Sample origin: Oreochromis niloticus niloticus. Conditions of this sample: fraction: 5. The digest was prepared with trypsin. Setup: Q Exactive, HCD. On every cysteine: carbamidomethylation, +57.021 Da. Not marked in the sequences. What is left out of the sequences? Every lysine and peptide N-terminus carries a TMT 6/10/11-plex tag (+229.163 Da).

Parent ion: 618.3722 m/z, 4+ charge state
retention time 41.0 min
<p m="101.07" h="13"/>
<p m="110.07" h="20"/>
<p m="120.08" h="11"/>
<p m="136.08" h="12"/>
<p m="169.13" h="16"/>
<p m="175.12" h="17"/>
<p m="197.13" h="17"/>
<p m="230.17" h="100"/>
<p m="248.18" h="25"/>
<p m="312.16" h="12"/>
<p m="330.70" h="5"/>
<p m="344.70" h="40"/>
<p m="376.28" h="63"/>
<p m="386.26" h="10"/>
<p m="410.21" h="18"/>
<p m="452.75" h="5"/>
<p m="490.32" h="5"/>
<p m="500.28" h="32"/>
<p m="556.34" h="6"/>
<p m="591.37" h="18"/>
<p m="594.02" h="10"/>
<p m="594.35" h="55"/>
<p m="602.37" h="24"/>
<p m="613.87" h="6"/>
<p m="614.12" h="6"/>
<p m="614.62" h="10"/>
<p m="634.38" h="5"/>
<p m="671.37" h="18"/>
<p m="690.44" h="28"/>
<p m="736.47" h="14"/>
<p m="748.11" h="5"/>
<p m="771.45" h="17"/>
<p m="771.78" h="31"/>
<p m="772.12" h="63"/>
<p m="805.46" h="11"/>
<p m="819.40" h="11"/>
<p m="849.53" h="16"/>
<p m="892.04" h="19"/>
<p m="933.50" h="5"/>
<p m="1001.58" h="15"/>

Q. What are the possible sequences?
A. TSGGRPVDLKPVDVTNK (firm, 99%)

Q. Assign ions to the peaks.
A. 230.17 [intact tag], 376.28 [y1], 594.35 [b13³⁺], 344.70 [b5²⁺], 500.28 [b8²⁺], 690.44 [y4], 892.04 [y12²⁺], 671.37 [b5-NH3], 591.37 [y3], 197.13 [int PV], 169.13 [int PV-CO], 1001.58 [y7], 736.47 [y9²⁺], 312.16 [int PVD], 805.46 [y5], 613.87 [p-H2O⁴⁺], 614.12 [p-H2O⁴⁺ iso1], 490.32 [y2]

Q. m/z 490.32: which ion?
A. m/z 490.32 corresponds to y2, i.e. the last 2 residues (NK), charge 1+.

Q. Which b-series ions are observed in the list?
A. b5, b8 and b13.

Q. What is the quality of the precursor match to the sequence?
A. The calculated m/z equals 618.3704; accordingly, the error equals +3.0 ppm.